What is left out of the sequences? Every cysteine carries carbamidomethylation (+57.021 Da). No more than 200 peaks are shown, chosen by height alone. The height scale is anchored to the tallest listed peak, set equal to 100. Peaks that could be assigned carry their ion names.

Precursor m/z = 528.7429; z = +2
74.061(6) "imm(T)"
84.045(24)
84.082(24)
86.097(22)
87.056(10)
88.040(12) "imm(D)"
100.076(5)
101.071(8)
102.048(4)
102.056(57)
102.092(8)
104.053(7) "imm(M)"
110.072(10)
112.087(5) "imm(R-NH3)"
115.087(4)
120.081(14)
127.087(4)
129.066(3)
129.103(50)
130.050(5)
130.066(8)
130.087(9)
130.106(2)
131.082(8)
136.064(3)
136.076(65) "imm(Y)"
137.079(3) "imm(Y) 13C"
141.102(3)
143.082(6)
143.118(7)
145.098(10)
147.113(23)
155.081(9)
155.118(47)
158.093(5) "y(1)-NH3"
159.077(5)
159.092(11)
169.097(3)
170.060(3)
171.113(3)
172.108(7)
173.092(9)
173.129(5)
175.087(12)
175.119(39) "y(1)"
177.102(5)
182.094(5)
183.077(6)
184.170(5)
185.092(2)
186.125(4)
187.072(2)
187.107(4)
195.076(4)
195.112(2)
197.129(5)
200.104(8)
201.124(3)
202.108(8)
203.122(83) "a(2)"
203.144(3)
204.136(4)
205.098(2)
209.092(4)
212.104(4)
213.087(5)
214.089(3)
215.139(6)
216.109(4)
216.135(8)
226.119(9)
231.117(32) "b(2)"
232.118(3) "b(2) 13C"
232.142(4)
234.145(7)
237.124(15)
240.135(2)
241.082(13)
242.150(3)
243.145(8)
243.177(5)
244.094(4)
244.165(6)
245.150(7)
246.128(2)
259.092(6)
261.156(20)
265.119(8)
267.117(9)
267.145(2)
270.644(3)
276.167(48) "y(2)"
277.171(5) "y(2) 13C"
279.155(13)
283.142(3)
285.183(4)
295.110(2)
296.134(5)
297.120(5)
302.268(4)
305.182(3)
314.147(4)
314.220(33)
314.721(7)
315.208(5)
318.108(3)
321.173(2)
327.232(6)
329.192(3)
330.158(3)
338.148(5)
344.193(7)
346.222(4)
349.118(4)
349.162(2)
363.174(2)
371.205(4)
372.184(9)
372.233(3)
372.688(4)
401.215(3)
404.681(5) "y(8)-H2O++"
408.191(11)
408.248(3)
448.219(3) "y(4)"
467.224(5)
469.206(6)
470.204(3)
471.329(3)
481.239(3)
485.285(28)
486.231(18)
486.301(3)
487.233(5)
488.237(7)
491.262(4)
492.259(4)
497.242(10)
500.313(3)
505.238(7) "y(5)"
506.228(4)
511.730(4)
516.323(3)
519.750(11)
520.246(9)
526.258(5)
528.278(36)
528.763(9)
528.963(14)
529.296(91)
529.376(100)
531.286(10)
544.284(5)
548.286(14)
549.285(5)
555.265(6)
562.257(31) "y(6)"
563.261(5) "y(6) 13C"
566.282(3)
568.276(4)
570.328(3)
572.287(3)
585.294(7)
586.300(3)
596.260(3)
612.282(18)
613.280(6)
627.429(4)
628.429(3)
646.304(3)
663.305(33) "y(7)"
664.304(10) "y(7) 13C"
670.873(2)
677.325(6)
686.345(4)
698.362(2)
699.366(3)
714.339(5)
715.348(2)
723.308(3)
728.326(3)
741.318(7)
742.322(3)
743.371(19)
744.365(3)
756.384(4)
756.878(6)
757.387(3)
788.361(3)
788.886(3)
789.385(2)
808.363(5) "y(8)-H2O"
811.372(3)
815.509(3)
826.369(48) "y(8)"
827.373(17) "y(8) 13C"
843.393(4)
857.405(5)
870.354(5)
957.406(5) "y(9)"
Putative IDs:
1. VMYTGGGDTR - 0.99
Backbone bonds with an ion: 8 of 9 | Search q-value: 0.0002 | Protein's organism: Ectocarpus siliculosus | Precursor neutral mass: 1055.471 Da
Another precursor seems to contribute: NKQDVEEEGFM[Oxidation]GGK/3 at m/z 528.57, with y(1) 147.113, y(2) 204.136, b(2) 243.145, y(3) 261.156, b(3) 371.205, y(4) 408.191, b(4) 486.231, y(6) 612.282, b(6) 714.339

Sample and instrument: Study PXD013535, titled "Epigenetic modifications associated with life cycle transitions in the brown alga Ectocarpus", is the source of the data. The sample was prepared from Ectocarpus siliculosus. Experimental condition: strain: Ec32; material: histones from isolated nuclei; extract: acid-extracted histones, SDS-PAGE gel band, protease digest. The digest was prepared with trypsin. Setup: Q Exactive HF-X, HCD.